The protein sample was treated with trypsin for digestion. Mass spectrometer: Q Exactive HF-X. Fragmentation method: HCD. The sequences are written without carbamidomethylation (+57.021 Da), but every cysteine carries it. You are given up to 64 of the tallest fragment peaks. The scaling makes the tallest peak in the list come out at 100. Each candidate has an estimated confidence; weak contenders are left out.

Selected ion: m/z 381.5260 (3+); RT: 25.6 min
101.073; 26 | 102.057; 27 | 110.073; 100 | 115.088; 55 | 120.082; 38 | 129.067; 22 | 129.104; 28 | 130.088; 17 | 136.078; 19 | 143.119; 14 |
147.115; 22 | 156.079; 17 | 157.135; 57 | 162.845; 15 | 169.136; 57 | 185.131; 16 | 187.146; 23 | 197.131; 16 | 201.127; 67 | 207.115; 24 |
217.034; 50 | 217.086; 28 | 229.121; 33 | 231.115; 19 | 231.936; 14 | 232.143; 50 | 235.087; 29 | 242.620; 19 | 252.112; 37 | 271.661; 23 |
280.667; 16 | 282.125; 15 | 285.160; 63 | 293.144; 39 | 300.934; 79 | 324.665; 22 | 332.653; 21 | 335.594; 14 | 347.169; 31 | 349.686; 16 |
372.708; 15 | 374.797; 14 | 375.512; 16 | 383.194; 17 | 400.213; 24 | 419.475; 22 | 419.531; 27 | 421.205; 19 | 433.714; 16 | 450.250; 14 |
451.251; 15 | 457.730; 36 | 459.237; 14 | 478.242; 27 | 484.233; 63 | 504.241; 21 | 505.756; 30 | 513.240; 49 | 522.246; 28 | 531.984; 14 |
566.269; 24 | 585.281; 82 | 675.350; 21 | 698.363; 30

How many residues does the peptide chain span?
10 residues.

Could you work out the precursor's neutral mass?
A neutral mass of 1141.556 Da follows from (m/z − 1.00728) × 3.

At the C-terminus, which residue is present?
Arginine, i.e. R.

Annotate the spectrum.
[(102.057, "immonium E"), (110.073, "immonium H"), (201.127, "a2"), (229.121, "b2"), (232.143, "y2"), (242.620, "y4^2"), (293.144, "y5^2"), (347.169, "y3"), (349.686, "y6^2"), (400.213, "y7^2"), (457.730, "y8^2"), (484.233, "y4"), (513.240, "y9-18^2"), (522.246, "y9^2"), (585.281, "y5"), (698.363, "y6")]

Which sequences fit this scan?
VEDTLTHDGR
How sure: 99%

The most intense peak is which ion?
The identity of the m/z 110.073 peak is immonium H: the immonium ion of histidine.

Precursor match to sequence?
Using the theoretical m/z of 381.5194, one obtains an error of +17.3 ppm.